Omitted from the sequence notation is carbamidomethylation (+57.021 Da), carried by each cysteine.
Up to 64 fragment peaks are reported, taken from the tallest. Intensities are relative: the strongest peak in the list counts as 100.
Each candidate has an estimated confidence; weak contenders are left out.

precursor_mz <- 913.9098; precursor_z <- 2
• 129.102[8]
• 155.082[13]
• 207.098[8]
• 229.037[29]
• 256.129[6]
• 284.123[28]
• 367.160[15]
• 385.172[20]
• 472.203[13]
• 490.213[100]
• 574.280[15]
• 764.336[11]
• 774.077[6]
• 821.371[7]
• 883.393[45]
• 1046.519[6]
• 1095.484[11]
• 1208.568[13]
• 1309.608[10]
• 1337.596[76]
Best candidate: KECVGPPDPDLEPGETS (fairly high)
Chemical formula: C76H119N19O31S; Mass error: +0.6 ppm; Measured neutral mass: 1825.805 Da; Residues whose order the peaks leave open: K1-D8, P9-D10, P13-E15, T16-S17
Ion assignments:
y5+	490.213
b12+	1337.596
b8+	883.393
internal EPG	284.123
internal PGET	385.172
internal GPPD	367.160
internal GP	155.082
y5-H2O+	472.203
b11+	1208.568
b10+	1095.484
a12+	1309.608
y2+	207.098

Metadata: Derived from Homo sapiens. Enzyme used for proteolysis: Lys-N. The fragmentation method was HCD, and the measurements were made on Orbitrap Eclipse.